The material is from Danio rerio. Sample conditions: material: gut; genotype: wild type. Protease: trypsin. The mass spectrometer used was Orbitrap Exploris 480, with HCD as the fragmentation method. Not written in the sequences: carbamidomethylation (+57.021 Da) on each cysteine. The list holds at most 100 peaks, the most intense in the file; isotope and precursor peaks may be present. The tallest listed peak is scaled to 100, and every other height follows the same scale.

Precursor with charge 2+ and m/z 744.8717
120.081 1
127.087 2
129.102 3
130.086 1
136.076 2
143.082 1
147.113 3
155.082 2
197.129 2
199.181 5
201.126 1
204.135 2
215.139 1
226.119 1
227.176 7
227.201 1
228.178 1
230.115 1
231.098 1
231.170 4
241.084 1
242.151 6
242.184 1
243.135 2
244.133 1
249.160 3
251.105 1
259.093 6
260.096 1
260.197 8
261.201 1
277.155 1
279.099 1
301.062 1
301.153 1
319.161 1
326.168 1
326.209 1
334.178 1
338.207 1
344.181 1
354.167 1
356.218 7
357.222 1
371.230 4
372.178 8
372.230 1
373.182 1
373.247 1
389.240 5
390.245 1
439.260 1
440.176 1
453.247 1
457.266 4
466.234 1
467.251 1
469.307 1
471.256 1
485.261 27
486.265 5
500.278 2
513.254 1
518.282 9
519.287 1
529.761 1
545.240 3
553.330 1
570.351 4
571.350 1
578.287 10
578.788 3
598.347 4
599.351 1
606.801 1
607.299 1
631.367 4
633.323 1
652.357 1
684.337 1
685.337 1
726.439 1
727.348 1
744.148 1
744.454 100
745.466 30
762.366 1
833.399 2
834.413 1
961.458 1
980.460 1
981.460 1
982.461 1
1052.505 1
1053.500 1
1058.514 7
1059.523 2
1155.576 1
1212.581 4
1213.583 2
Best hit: IYGPPQAEGENSVK (high, 99%)
Modified residues: none | Molecular formula: C65H101N17O23 | Calculated monoisotopic mass: 1487.7256 Da | Cleavages seen: 8 of 13 | Taxon: Danio rerio | Neutral mass: 1487.729 Da | Order taken from the database: I1-Y2, G9-V13
Fragment ions: 129.102: y1-H2O, 130.086: y1-NH3, 136.076: Imm-Y, 147.113: y1, 249.160: a2, 277.155: b2, 301.153: NSV internal, 334.178: b3, 529.761: y10++, 578.287: y11++, 578.788: y11++ M+1, 606.801: y12++, 607.299: y12++ M+1, 633.323: y6, 762.366: y7, 833.399: y8, 961.458: y9, 1058.514: y10, 1059.523: y10 M+1, 1155.576: y11, 1212.581: y12, 1213.583: y12 M+1